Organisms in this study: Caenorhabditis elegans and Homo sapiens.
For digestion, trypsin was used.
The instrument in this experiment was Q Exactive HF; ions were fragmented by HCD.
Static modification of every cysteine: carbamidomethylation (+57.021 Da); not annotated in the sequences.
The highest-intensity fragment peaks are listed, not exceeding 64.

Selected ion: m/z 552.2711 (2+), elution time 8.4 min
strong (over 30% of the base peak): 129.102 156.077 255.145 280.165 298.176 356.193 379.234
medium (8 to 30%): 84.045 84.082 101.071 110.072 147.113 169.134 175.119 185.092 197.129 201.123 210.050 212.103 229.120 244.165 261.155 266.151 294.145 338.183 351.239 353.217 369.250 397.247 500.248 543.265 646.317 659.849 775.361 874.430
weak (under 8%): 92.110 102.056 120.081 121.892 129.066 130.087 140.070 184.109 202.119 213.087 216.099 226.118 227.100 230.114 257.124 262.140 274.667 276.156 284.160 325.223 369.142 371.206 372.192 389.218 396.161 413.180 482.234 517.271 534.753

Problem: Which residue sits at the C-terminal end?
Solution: Lysine, i.e. K.

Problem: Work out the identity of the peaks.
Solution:
129.102	y1-H2O
543.265	parent-H2O++
775.361	y6
646.317	y5
261.155	y2
147.113	y1
874.430	y7
212.103	b2-H2O
101.071	a1
84.082	imm K-NH3
84.045	imm E-H2O
500.248	y4-NH3
102.056	imm E
213.087	b2-NH3
371.206	y3-H2O
130.087	y1-NH3
372.192	y3-NH3
389.218	y3
517.271	y4
230.114	b2
202.119	a2

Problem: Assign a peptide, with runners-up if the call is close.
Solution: QTVEEQQNK
Chance of being right: 0.99